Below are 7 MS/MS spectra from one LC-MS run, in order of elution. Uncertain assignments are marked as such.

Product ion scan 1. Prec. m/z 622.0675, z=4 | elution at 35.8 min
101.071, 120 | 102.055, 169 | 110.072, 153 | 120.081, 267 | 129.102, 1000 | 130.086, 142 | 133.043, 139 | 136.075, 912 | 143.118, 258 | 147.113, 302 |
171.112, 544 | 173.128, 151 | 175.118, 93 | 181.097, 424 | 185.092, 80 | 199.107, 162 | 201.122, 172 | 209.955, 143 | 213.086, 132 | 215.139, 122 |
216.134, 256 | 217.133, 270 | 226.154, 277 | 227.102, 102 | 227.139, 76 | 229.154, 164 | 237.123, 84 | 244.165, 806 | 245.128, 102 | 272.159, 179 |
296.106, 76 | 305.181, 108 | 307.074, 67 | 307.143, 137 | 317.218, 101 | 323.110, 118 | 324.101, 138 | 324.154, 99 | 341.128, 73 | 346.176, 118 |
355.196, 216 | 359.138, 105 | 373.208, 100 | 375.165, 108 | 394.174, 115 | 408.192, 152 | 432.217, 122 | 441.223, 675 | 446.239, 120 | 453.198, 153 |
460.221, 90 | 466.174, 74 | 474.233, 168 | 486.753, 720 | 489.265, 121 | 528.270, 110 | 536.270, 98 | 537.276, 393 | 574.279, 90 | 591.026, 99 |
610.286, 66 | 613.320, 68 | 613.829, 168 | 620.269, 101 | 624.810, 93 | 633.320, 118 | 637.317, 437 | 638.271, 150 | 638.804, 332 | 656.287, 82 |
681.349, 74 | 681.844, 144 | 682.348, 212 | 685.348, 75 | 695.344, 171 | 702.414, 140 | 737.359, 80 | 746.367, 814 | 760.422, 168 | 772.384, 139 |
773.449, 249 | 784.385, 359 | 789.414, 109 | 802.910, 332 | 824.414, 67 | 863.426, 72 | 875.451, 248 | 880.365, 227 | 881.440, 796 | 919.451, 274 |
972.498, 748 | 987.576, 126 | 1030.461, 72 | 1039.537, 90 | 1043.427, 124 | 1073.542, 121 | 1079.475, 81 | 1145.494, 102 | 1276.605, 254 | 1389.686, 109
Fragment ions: 147.113 y1+ +K, 244.165 y2+ +P, 373.208 y3+ +E, 536.270 y4+ +Y, 637.317 y5+ +T, 784.385 y6+ +F, 881.440 y7+ +P, 441.223 y7++, 216.134 b2+ +SK, 685.348 b6+, 1039.537 b9+ +KPE, 681.844 b12++ +PPE, 746.367 b13++ +E, 802.910 b14++ +I, 129.102 y1-H2O+, 130.086 y1-NH3+, 226.154 y2-H2O+, 227.139 y2-NH3+, 355.196 y3-H2O+, 863.426 y7-H2O+, 432.217 y7-H2O++, 199.107 b2-NH3+, 737.359 b13-H2O++, 324.154 internal-PEP, 346.176 internal-PFT, 453.198 internal-EPPE, 102.055 imm. E, 120.081 imm. F, 136.075 imm. Y, 682.348 b12++ isotope
Best candidate: SKPKEDKPEPPEEIPFTYEPK
P(correct): 0.99
Mods: none; Matched intensity: 45%; Backbone bonds with an ion: 12 of 20; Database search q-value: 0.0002; Neutral mass: 2484.241 Da; Order not fixed by the main ion series: S1-K2, P3-D6, K7-E9, P10-E12

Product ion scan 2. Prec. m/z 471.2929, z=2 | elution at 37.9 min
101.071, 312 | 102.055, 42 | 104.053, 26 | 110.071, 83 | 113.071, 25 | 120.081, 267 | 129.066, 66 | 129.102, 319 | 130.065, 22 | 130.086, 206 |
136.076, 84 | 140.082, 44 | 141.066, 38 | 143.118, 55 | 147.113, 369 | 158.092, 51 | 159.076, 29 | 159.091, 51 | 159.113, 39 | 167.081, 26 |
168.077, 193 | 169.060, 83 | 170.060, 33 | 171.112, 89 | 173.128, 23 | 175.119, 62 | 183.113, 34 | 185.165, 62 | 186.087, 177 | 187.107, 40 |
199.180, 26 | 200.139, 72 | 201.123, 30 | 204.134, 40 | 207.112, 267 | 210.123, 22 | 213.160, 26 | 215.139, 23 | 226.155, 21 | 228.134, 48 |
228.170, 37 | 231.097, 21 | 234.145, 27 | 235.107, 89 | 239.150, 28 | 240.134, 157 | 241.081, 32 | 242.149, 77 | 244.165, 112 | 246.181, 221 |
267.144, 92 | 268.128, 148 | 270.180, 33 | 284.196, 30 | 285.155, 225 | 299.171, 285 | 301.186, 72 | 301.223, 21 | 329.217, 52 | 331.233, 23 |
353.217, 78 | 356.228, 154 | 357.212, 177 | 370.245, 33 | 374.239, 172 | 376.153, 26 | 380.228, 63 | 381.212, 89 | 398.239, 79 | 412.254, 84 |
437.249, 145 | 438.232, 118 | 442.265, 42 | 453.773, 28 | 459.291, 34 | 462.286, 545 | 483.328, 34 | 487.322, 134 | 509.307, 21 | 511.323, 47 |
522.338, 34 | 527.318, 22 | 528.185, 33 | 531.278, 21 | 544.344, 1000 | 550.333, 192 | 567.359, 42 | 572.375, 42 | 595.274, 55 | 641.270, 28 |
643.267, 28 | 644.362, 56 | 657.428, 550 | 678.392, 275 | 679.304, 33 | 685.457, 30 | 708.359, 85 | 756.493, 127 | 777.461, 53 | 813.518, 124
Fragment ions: 147.113 y1+ +K, 246.181 y2+ +V, 374.239 y3+ +Q, 487.322 y4+ +I, 244.165 y4++, 544.344 y5+ +G, 657.428 y6+ +L, 329.217 y6++, 756.493 y7+ +V, 813.518 y8+ +G, 186.087 b2+ +QG, 285.155 b3+ +V, 398.239 b4+ +L, 129.102 y1-H2O+, 130.086 y1-NH3+, 228.170 y2-H2O+, 356.228 y3-H2O+, 357.212 y3-NH3+, 527.318 y5-NH3+, 168.077 b2-H2O+, 169.060 b2-NH3+, 267.144 b3-H2O+, 268.128 b3-NH3+, 380.228 b4-H2O+, 381.212 b4-NH3+, 437.249 b5-H2O+, 438.232 b5-NH3+, 550.333 b6-H2O+, 678.392 b7-H2O+, 777.461 b8-H2O+, 101.071 a1+, 158.092 a2+, 370.245 a4+, 462.286 precursor-H2O++, 143.118 internal-LG-CO, 171.112 internal-LG, 185.165 internal-VL-CO, 200.139 internal-QV-CO, 213.160 internal-VL, 228.134 internal-QV, 242.149 internal-IQ, 270.180 internal-GVL, 284.196 internal-LGI, 299.171 internal-GIQ, 412.254 internal-LGIQ
Best candidate: QGVLGIQVK
P(correct): 0.99
Mods: none; Matched intensity: 73%; Backbone bonds with an ion: 8 of 8; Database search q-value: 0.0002; Neutral mass: 940.571 Da; Order not fixed by the main ion series: none

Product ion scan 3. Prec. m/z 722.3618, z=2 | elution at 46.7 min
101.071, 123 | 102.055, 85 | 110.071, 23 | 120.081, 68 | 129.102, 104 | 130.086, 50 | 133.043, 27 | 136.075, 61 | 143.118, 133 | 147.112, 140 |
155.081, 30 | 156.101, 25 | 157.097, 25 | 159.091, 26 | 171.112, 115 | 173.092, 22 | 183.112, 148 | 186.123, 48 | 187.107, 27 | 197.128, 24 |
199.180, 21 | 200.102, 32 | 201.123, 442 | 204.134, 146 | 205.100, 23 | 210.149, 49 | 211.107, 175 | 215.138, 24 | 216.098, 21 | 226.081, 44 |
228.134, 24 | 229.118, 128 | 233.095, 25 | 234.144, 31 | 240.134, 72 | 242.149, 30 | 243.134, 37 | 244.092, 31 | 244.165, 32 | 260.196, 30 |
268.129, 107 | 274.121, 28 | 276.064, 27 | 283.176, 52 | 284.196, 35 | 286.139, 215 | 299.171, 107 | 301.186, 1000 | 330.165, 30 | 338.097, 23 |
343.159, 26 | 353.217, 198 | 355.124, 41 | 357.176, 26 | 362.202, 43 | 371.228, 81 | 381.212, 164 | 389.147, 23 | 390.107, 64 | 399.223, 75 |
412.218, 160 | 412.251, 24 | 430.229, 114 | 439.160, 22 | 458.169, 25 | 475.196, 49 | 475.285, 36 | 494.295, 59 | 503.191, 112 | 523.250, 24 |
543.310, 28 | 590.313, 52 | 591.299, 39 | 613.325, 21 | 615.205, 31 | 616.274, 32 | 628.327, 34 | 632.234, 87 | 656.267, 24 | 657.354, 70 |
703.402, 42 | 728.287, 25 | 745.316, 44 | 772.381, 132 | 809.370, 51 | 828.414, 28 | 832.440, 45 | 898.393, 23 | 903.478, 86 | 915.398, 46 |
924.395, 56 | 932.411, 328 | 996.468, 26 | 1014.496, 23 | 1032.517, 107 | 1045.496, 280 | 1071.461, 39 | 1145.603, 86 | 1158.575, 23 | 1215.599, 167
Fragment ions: 147.112 y1+ +K, 204.134 y2+ +G, 301.186 y3+ +P, 430.229 y4+ +E, 543.310 y5+ +I, 657.354 y6+ +N, 772.381 y7+ +D, 932.411 y8+ +C[Carbamidomethyl], 1045.496 y9+ +L, 523.250 y9++, 1158.575 y10+ +L, 1215.599 y11+ +G, 229.118 b2+ +EV, 286.139 b3+ +G, 399.223 b4+ +L, 1014.496 b9+, 129.102 y1-H2O+, 130.086 y1-NH3+, 186.123 y2-H2O+, 187.107 y2-NH3+, 283.176 y3-H2O+, 412.218 y4-H2O+, 211.107 b2-H2O+, 268.129 b3-H2O+, 381.212 b4-H2O+, 494.295 b5-H2O+, 102.055 a1+, 201.123 a2+, 371.228 a4+, 155.081 internal-PG, 157.097 internal-VG, 215.138 internal-IE-CO, 228.134 internal-NI, 243.134 internal-IE, 274.121 internal-LC[Carbamidomethyl], 276.064 internal-C[Carbamidomethyl]D, 284.196 internal-GLL, 343.159 internal-DNI, 357.176 internal-NIE, 389.147 internal-LC[Carbamidomethyl]D, 390.107 internal-C[Carbamidomethyl]DN, 503.191 internal-LC[Carbamidomethyl]DN, 133.043 imm. C(cam)
Best candidate: EVGLLC[Carbamidomethyl]DNIEPGK
P(correct): 0.99
Mods: carbamidomethylation on C6; Matched intensity: 64%; Backbone bonds with an ion: 11 of 12; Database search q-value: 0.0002; Neutral mass: 1442.709 Da; Order not fixed by the main ion series: E1-V2
Looks chimeric with: VAQLEAEIDIQSK, 2+, precursor 722.39. Ions: 171.112 b2+, 234.144 y2+, 299.171 b3+, 362.202 y3+, 412.251 b4+, 475.285 y4+, 590.313 y5+, 832.440 y7+, 903.478 y8+, 1032.517 y9+, 1145.603 y10+

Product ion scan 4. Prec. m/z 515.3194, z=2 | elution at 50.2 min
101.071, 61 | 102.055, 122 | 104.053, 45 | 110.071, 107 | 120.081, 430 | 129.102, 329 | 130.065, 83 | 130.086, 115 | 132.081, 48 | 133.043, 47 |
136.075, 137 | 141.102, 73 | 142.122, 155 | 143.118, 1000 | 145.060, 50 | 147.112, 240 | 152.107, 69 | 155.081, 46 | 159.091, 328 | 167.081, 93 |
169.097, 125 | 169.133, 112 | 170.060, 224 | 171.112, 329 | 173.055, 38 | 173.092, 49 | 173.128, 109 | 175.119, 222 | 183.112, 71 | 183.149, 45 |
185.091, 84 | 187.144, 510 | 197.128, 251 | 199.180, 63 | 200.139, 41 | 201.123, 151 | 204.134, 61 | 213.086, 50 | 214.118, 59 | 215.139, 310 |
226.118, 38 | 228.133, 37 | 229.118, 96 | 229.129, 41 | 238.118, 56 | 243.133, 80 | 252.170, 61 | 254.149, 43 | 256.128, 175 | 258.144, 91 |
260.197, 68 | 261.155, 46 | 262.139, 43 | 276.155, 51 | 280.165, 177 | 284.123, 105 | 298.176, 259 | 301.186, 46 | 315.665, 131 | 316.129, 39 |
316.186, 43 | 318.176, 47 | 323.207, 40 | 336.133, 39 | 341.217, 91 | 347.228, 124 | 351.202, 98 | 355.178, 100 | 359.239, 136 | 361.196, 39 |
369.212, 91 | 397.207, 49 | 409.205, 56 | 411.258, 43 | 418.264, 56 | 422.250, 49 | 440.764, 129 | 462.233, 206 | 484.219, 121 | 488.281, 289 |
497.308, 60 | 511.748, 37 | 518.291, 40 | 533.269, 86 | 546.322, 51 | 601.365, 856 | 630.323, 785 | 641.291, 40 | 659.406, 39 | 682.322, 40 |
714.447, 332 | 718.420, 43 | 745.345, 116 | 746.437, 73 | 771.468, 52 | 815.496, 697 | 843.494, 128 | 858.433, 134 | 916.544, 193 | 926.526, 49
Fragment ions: 175.119 y1+ +R, 359.239 y3+ +LA, 488.281 y4+ +E, 601.365 y5+ +I, 301.186 y5++, 714.447 y6+ +I, 815.496 y7+ +T, 916.544 y8+ +T, 215.139 b2+ +LT, 316.186 b3+ +T, 229.129 y2-NH3+, 197.128 b2-H2O+, 298.176 b3-H2O+, 411.258 b4-H2O+, 187.144 a2+, 102.055 imm. E
Best candidate: LTTIIELAR
P(correct): 0.99
Mods: none; Matched intensity: 31%; Backbone bonds with an ion: 7 of 8; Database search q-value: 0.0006; Neutral mass: 1028.624 Da; Order not fixed by the main ion series: L7-A8

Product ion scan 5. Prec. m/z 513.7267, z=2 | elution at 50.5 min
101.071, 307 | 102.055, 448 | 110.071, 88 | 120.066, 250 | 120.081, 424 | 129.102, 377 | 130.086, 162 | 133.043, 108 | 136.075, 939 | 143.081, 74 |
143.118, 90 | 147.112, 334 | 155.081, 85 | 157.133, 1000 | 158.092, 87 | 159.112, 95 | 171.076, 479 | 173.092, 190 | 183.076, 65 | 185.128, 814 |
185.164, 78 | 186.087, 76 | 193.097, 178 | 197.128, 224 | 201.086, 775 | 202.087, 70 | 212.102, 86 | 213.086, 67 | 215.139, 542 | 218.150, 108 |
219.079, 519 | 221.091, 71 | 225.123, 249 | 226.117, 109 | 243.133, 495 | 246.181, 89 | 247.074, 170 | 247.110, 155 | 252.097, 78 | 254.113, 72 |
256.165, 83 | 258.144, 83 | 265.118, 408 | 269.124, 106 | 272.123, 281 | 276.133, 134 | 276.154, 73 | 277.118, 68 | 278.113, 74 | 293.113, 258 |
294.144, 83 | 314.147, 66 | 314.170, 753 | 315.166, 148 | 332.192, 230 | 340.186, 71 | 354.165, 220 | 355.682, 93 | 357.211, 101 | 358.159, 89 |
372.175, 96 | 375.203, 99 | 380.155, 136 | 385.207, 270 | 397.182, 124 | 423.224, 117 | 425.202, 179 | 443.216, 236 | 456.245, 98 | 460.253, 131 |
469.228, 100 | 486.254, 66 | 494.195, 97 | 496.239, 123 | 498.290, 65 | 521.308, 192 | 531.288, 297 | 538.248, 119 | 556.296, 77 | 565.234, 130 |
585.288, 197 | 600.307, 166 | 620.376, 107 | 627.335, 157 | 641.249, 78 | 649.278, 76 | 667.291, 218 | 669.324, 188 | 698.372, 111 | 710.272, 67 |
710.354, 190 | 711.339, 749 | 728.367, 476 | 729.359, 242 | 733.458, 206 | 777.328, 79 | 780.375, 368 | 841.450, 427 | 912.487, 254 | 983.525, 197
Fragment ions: 147.112 y1+ +K, 276.154 y2+ +E, 423.224 y3+ +F, 538.248 y4+ +D, 667.291 y5+ +E, 780.375 y6+ +L, 247.074 b2+ +DM, 129.102 y1-H2O+, 130.086 y1-NH3+, 258.144 y2-H2O+, 649.278 y5-H2O+, 219.079 a2+, 102.055 imm. E, 120.081 imm. F
Best candidate: DMLEDFEK
P(correct): 0.90
Mods: none; Matched intensity: 16%; Backbone bonds with an ion: 6 of 7; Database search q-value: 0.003; Neutral mass: 1025.439 Da; Order not fixed by the main ion series: D1-M2

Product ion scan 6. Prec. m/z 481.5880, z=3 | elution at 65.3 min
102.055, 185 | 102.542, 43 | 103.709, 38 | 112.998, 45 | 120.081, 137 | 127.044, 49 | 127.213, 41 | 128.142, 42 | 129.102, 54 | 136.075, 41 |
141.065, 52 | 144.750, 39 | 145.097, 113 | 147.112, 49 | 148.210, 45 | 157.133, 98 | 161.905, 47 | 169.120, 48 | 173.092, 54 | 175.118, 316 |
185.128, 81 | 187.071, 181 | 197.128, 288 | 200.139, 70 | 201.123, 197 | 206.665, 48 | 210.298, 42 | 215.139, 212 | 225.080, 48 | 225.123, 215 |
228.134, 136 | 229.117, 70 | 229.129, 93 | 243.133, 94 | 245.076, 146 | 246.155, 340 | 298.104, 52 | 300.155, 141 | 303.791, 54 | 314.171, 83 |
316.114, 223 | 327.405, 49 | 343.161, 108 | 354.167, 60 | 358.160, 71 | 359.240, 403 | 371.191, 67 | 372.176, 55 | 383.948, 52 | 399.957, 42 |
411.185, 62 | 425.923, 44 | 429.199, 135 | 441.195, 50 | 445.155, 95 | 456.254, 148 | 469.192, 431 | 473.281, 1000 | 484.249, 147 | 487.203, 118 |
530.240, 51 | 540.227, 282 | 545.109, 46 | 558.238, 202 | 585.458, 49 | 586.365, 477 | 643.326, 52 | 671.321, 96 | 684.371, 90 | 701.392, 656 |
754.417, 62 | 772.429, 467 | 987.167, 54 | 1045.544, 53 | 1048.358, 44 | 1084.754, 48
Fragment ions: 175.118 y1+ +R, 246.155 y2+ +A, 359.240 y3+ +I, 473.281 y4+ +N, 586.365 y5+ +L, 701.392 y6+ +D, 772.429 y7+ +A, 243.133 b2+ +EL, 372.176 b3+ +E, 487.203 b4+ +D, 558.238 b5+ +A, 671.321 b6+ +L, 229.129 y2-NH3+, 456.254 y4-NH3+, 684.371 y6-NH3+, 754.417 y7-H2O+, 225.123 b2-H2O+, 354.167 b3-H2O+, 469.192 b4-H2O+, 540.227 b5-H2O+, 102.055 a1+, 215.139 a2+, 530.240 a5+, 643.326 a6+, 157.133 internal-AL-CO, 185.128 internal-AL, 187.071 internal-DA, 200.139 internal-LN-CO, 201.123 internal-DL-CO, 228.134 internal-LN, 229.117 internal-DL, 245.076 internal-ED, 298.104 internal-EDA-H2O, 300.155 internal-DAL, 316.114 internal-EDA, 343.161 internal-DLN, 358.160 internal-LED, 371.191 internal-DALA, 429.199 internal-LEDA
Best candidate: ELEDALADLNIAR
P(correct): 0.99
Mods: none; Matched intensity: 77%; Backbone bonds with an ion: 11 of 12; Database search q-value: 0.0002; Neutral mass: 1441.742 Da; Order not fixed by the main ion series: E1-L2

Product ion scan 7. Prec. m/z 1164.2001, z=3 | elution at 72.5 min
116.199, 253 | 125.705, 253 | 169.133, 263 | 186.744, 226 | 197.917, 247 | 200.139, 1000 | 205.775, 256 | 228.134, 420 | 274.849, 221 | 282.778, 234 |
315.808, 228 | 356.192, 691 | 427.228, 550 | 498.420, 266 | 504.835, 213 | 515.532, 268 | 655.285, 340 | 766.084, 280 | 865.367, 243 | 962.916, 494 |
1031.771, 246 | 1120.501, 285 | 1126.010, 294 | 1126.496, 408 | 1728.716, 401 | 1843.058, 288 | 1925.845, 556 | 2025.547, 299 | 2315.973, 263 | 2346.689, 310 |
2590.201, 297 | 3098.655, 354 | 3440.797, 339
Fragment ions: 1120.501 y9+, 1728.716 y14+, 962.916 y16++ +PV, 228.134 b2+ +NI, 356.192 b3+ +Q, 427.228 b4+ +A, 655.285 b6-NH3+, 200.139 a2+
Best candidate: NIQAMNNILDNPVEPVNDDTYFDC[Carbamidomethyl]LDHVSK
P(correct): 0.60
Neutral mass: 3489.578 Da

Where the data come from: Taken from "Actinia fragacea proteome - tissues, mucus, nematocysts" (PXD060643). Species: Actinia fragacea. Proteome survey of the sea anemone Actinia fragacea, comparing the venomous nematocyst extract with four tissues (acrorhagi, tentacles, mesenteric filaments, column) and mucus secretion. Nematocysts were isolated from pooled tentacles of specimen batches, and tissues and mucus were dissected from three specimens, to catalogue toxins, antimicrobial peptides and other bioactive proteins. Digested with trypsin. Note that the instrument was Q Exactive HF.